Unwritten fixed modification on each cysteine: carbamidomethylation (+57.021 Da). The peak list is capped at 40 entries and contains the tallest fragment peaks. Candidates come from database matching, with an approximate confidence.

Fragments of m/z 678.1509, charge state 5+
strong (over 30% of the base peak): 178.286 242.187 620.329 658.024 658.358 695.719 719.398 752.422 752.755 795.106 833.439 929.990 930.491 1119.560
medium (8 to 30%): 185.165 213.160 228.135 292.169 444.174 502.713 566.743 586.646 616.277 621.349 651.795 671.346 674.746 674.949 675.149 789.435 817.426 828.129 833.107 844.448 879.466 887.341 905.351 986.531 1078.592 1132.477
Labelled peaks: no assignments
Top candidate: not identified

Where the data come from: Sample from Escherichia coli. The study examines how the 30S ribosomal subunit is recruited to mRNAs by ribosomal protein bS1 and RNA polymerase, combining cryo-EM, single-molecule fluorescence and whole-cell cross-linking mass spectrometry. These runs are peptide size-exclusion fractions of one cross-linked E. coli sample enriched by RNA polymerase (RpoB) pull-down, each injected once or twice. Sample details: fraction: peptide SEC fraction 6. Proteins were subjected to digestion with trypsin. Spectra were recorded on Orbitrap Fusion Lumos using HCD fragmentation.